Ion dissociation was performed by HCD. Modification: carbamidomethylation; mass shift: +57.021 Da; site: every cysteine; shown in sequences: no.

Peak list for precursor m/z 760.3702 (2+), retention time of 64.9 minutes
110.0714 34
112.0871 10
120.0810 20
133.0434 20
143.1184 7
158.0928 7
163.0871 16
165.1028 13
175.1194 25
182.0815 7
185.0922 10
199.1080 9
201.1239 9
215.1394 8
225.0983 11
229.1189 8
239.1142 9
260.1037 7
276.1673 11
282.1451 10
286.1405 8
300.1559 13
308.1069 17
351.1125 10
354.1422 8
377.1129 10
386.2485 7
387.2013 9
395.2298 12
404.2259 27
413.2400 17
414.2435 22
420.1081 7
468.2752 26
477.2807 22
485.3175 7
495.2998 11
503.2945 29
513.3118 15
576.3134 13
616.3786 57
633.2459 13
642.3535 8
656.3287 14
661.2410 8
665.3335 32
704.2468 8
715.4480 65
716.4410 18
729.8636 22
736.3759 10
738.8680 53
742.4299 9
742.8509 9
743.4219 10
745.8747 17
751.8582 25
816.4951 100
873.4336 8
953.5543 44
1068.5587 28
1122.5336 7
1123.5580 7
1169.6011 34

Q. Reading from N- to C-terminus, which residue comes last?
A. The residue is arginine (R).

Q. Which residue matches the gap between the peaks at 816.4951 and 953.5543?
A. The peaks are 137.0592 apart, matching histidine (H) with residue mass 137.0589.

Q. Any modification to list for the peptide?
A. Yes, record carbamylation on the N-terminus.

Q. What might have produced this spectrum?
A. [Carbamyl]-FCTDHTVLVQTR [99%]

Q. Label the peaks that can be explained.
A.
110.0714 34 immonium H
112.0871 10 immonium R-NH3
120.0810 20 immonium F
133.0434 20 immonium C(cam)
143.1184 7 n/a
158.0928 7 y1-NH3
163.0871 16 a1
165.1028 13 n/a
175.1194 25 y1
182.0815 7 n/a
185.0922 10 n/a
199.1080 9 n/a
201.1239 9 internal-TV
215.1394 8 n/a
225.0983 11 n/a
229.1189 8 n/a
239.1142 9 internal-HT
260.1037 7 n/a
276.1673 11 y2
282.1451 10 n/a
286.1405 8 n/a
300.1559 13 n/a
308.1069 17 n/a
351.1125 10 b2
354.1422 8 internal-TDH
377.1129 10 internal-CTD
386.2485 7 n/a
387.2013 9 y3-NH3
395.2298 12 n/a
404.2259 27 y3
413.2400 17 n/a
414.2435 22 n/a
420.1081 7 n/a
468.2752 26 y8-H2O++
477.2807 22 y8++
485.3175 7 n/a
495.2998 11 n/a
503.2945 29 y4
513.3118 15 n/a
576.3134 13 y10-H2O++
616.3786 57 y5
633.2459 13 n/a
642.3535 8 n/a
656.3287 14 y11-H2O++
661.2410 8 n/a
665.3335 32 y11++
704.2468 8 b5
715.4480 65 y6
716.4410 18 n/a
729.8636 22 n/a
736.3759 10 n/a
738.8680 53 n/a
742.4299 9 n/a
742.8509 9 n/a
743.4219 10 n/a
745.8747 17 n/a
751.8582 25 p-NH3++
816.4951 100 y7
873.4336 8 n/a
953.5543 44 y8
1068.5587 28 n/a
1122.5336 7 n/a
1123.5580 7 n/a
1169.6011 34 n/a

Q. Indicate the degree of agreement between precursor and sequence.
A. m/z calculated: 760.3697. Resulting error: +0.6 ppm.

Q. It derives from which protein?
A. Fibronectin (FN1, P02751), residues 400 to 411.